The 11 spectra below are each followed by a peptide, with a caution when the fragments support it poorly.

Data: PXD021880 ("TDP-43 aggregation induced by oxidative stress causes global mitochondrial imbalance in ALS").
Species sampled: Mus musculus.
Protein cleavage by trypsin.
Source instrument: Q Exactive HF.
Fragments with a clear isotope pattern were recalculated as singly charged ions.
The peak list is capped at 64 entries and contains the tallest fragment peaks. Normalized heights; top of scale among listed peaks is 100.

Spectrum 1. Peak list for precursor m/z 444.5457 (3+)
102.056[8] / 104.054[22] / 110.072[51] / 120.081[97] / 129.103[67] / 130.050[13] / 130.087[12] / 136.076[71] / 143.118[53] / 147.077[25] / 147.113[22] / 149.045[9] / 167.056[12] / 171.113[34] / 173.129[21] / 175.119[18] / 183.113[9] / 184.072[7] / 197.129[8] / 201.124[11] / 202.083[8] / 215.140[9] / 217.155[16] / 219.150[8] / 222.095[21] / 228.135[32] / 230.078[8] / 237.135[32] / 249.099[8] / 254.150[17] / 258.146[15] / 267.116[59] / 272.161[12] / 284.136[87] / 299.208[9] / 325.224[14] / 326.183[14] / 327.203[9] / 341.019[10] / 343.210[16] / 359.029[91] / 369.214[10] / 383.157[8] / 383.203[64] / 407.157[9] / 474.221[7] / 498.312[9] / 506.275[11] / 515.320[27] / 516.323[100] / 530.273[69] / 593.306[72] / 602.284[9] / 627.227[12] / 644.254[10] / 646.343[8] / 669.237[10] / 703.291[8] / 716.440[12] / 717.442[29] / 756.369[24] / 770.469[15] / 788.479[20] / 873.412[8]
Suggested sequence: NDTKEDVFVHQ
Match probability: 99%
Mods: none | Bonds covered: 7 of 10
Annotated peaks: 102.056 is E immonium; 110.072 is H immonium; 120.081 is F immonium; 130.050 is y1-NH3; 147.077 is y1; 202.083 is a2; 230.078 is b2; 284.136 is y2; 383.203 is y3; 474.221 is internal DTKE; 530.273 is y4; 703.291 is b6; 873.412 is y7

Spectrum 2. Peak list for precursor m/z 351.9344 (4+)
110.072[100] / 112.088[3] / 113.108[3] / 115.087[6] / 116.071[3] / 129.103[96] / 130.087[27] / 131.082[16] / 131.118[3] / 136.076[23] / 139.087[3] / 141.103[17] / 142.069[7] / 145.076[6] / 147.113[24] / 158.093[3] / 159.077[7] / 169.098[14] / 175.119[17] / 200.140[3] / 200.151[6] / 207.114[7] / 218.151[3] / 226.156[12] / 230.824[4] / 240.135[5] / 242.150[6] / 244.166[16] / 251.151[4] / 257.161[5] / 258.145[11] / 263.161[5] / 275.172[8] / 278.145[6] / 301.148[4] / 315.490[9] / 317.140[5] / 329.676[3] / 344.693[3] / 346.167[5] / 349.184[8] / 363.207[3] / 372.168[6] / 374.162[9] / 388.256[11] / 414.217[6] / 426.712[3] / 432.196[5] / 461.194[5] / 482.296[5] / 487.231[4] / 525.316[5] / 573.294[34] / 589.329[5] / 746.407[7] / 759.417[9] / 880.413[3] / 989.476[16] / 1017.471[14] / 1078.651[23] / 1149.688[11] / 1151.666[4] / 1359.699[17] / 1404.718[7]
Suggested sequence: unassigned

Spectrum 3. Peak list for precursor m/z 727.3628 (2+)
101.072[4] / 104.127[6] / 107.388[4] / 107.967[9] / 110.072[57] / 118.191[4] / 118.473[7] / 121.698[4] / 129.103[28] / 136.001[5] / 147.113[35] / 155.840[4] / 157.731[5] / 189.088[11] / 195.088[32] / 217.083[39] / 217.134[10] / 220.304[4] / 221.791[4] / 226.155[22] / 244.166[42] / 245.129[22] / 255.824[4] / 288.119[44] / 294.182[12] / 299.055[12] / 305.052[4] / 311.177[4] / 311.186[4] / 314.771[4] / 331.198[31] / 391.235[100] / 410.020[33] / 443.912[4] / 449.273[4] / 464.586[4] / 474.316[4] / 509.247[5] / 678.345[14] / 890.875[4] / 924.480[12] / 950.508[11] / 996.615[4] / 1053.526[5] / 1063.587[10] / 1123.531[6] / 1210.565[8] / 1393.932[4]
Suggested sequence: SEALEFVPIDSPK, carrying a sodium ion in place of a proton (+21.982 Da) at an undetermined site
Match probability: 90%
Annotated peaks: 129.103 is y1-H2O; 147.113 is y1; 189.088 is a2; 217.083 is b2; 226.155 is y2-H2O; 244.166 is y2; 288.119 is b3; 331.198 is y3; 678.345 is y6; 924.480 is y8; 1053.526 is y9; 1123.531 is b10; 1210.565 is b11

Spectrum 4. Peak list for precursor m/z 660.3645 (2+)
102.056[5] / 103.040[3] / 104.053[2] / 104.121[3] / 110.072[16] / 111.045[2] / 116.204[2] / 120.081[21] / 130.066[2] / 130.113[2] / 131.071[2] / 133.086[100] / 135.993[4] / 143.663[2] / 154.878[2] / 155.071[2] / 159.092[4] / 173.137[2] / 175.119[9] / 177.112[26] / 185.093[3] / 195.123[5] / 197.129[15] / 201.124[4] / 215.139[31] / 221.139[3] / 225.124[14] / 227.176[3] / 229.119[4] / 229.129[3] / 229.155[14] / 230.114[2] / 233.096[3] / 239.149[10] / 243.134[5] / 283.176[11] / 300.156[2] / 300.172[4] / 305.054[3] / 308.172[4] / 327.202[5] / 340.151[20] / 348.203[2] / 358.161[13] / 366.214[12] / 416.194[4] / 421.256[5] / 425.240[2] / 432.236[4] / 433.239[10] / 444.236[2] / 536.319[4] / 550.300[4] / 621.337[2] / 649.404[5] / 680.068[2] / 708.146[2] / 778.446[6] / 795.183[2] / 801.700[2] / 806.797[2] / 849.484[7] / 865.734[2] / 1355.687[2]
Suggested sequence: ELDLAELGLHPL
Match probability: 99%
Mods: none | Bonds covered: 8 of 11
Annotated peaks: 102.056 is a1; 110.072 is H immonium; 215.139 is a2; 225.124 is b2-H2O; 229.155 is y2; 243.134 is b2; 300.156 is internal DLA; 308.172 is internal GLH; 340.151 is b3-H2O; 348.203 is y3-H2O; 358.161 is b3; 366.214 is y3; 421.256 is internal LGLH; 536.319 is y5; 649.404 is y6; 778.446 is y7; 849.484 is y8

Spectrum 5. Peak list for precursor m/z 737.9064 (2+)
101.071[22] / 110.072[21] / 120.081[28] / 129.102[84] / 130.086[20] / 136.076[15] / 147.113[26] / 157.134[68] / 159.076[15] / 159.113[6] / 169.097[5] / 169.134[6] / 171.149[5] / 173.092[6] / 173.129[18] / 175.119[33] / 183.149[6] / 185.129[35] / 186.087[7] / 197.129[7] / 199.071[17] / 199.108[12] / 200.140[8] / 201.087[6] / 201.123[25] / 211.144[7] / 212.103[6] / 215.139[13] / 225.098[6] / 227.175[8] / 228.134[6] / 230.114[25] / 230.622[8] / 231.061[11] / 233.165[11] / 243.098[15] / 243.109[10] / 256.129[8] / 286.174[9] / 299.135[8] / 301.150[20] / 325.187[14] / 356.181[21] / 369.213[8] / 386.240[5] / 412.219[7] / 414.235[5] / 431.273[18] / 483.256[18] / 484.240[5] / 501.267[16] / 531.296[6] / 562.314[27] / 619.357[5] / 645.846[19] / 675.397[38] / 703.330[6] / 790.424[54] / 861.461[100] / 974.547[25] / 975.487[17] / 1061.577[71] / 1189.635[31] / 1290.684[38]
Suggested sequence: AITGASLADIMAK(+57.02)R
Match probability: 70%
Annotated peaks: 157.134 is a2; 159.076 is internal TG; 173.129 is internal SL-CO; 175.119 is y1; 185.129 is b2; 197.129 is internal IT-H2O; 201.123 is internal SL; 212.103 is internal TGA-H2O; 215.139 is internal IT; 230.114 is internal TGA; 286.174 is b3; 325.187 is b4-H2O; 386.240 is a5; 414.235 is b5; 431.273 is y3; 483.256 is b6-H2O; 501.267 is b6; 531.296 is y9++; 562.314 is y4; 645.846 is y12++; 675.397 is y5; 790.424 is y6; 861.461 is y7; 974.547 is y8; 1061.577 is y9; 1189.635 is y11; 1290.684 is y12

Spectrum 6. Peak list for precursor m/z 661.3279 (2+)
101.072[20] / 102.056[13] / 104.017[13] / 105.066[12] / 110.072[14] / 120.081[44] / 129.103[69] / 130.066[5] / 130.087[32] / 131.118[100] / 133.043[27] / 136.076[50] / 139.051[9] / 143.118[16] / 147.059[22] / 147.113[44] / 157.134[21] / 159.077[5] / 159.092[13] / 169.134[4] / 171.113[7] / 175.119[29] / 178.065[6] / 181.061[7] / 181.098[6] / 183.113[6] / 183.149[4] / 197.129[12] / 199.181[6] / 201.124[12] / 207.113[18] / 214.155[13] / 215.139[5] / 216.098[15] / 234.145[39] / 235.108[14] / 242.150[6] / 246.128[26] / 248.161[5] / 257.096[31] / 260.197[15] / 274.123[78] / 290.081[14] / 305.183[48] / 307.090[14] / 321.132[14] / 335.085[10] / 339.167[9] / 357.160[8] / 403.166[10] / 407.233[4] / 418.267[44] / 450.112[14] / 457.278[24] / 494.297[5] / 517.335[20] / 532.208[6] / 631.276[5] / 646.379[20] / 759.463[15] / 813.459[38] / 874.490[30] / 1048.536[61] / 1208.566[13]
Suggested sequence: IC(+57.02)C(+71.04)DLEVLASK
Match probability: 90%
Mods: carbamidomethylation on C2 and propionamide on C3 | Bonds covered: 10 of 10
Annotated peaks: 102.056 is E immonium; 129.103 is y1-H2O; 130.087 is y1-NH3; 133.043 is C(cam) immonium; 147.113 is y1; 234.145 is y2; 246.128 is a2; 274.123 is b2; 305.183 is y3; 403.166 is internal C(+71.04)DL; 418.267 is y4; 450.112 is internal C(+57.02)C(+71.04)D; 517.335 is y5; 532.208 is internal C(+71.04)DLE; 646.379 is y6; 759.463 is y7; 874.490 is y8; 1048.536 is y9; 1208.566 is y10

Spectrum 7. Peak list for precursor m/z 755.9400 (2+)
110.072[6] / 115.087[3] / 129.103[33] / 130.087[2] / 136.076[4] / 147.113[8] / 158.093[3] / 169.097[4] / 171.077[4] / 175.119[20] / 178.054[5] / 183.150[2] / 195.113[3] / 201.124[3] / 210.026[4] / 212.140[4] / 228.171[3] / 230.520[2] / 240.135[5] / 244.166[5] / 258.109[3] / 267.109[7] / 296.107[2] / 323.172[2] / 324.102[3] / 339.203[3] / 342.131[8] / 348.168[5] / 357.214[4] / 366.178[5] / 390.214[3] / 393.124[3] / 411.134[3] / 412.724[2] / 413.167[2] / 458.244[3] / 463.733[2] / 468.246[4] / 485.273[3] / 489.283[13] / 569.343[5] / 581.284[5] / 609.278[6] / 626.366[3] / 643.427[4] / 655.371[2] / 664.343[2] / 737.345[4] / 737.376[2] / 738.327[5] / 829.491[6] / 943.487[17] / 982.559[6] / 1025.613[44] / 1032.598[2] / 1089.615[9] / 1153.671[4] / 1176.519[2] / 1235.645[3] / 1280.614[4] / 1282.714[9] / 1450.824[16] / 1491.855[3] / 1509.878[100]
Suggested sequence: KVEQPVGEGLAVKR via the M+1 peak
Match probability: 85%
Mods: none | Bonds covered: 6 of 13
Annotated peaks: 158.093 is y1-NH3; 175.119 is y1; 228.171 is b2; 339.203 is b3-H2O; 357.214 is b3; 468.246 is b4-NH3; 485.273 is b4; 643.427 is y6; 829.491 is y8; 1025.613 is y10; 1153.671 is y11; 1282.714 is y12; 1509.878 is prec

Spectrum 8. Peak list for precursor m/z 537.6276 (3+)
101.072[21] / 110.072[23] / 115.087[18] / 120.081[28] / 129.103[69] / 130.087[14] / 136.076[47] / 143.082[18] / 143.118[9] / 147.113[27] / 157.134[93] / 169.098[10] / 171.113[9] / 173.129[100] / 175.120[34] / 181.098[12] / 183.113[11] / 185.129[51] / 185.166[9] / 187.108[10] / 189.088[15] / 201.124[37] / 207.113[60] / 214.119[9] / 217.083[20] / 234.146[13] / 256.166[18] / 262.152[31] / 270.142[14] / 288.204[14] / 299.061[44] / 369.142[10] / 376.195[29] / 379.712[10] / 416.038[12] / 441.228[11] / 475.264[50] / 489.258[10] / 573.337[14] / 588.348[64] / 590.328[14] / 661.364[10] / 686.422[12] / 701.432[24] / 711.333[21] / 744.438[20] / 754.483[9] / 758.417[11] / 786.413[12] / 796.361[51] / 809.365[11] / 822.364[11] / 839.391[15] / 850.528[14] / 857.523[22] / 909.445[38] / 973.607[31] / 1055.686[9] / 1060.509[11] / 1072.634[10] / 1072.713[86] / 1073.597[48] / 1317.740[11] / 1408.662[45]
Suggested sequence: KTHQEGDILLVNSR via the M+1 peak
Match probability: 99%
Mods: none | Bonds covered: 7 of 13
Annotated peaks: 101.072 is Q immonium; 110.072 is H immonium; 175.120 is y1; 262.152 is y2; 376.195 is y3; 475.264 is y4; 588.348 is y5; 701.432 is y6; 796.361 is b7; 909.445 is b8

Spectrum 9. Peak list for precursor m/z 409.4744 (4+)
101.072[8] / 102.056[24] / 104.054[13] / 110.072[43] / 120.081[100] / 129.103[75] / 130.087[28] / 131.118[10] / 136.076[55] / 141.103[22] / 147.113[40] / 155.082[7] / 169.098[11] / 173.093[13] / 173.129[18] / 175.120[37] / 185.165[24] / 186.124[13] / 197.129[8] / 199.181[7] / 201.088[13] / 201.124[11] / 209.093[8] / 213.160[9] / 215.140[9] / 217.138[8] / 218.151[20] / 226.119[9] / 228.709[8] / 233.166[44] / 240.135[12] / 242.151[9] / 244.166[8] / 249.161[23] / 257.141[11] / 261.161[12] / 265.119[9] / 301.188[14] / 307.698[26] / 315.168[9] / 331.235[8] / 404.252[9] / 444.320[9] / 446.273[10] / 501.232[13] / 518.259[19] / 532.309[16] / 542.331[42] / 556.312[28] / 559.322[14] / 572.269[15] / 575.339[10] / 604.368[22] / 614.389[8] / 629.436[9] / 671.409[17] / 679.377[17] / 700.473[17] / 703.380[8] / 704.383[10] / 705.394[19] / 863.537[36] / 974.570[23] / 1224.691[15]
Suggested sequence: NKEEAAEYAK(+57.02)LLAK
Match probability: 90%
Mods: carbamidomethylation on K10 | Bonds covered: 9 of 13
Annotated peaks: 102.056 is E immonium; 129.103 is y1-H2O; 130.087 is y1-NH3; 136.076 is Y immonium; 147.113 is y1; 201.124 is y2-NH3; 218.151 is y2; 226.119 is b2-NH3; 331.235 is y3; 444.320 is y4; 501.232 is b4; 532.309 is y9++; 559.322 is y10-NH3++; 572.269 is b5; 629.436 is y5; 700.473 is y6; 863.537 is y7; 974.570 is y8-H2O

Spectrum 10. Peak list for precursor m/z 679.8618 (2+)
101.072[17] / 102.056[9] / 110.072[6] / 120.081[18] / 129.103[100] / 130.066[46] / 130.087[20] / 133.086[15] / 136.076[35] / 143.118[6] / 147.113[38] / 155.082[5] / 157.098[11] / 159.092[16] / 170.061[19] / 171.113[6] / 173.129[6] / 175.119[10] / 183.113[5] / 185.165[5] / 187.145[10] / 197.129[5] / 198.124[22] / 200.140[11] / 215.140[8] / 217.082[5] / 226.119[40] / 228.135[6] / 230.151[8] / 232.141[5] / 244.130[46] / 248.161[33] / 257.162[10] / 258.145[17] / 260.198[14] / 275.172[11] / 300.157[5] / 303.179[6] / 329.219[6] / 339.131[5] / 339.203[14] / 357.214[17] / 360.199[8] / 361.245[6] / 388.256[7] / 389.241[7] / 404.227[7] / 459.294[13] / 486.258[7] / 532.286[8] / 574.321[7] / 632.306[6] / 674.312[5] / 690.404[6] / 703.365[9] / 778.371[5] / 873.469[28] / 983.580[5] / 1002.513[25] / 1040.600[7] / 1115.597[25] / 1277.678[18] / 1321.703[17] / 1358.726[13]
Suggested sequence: GK(+58.01)LEGLEDALQK
Match probability: 70%
Annotated peaks: 101.072 is Q immonium; 102.056 is E immonium; 129.103 is y1-H2O; 130.087 is y1-NH3; 147.113 is y1; 226.119 is b2-H2O; 244.130 is b2; 257.162 is y2-H2O; 258.145 is y2-NH3; 275.172 is y2; 300.157 is internal LEG; 329.219 is a3; 339.203 is b3-H2O; 357.214 is b3; 388.256 is y3; 459.294 is y4; 486.258 is b4; 574.321 is y5; 703.365 is y6; 873.469 is y8; 1002.513 is y9; 1115.597 is y10; 1358.726 is prec

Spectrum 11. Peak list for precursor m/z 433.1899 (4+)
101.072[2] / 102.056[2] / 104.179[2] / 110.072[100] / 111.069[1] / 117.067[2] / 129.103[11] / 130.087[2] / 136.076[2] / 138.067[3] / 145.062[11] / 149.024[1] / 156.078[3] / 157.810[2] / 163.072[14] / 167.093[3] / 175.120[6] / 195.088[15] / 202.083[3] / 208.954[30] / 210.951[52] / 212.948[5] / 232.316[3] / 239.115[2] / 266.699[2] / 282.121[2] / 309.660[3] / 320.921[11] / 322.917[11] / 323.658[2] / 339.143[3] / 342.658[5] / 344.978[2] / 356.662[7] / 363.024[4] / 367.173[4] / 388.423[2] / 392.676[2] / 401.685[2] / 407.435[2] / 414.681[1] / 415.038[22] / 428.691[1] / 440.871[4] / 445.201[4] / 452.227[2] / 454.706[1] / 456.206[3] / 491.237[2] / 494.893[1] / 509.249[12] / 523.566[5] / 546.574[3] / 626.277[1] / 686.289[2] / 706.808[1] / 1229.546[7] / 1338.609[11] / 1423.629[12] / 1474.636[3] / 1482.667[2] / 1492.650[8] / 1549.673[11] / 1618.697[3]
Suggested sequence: HGSGLGHSSSHGQHGSGSG
Match probability: 99%
Mods: none | Bonds covered: 12 of 18
Annotated peaks: 101.072 is Q immonium; 110.072 is H immonium; 145.062 is y2-H2O; 163.072 is y2; 167.093 is a2; 195.088 is b2; 202.083 is y3-H2O; 282.121 is b3; 323.658 is b7++; 339.143 is b4; 367.173 is b8++; 401.685 is b9-H2O++; 428.691 is prec-H2O++++; 445.201 is b10-H2O++; 452.227 is b5; 456.206 is b14+++; 491.237 is b6-H2O; 509.249 is b6; 686.289 is y8; 1229.546 is b13; 1423.629 is b15; 1492.650 is b16-H2O; 1549.673 is b17-H2O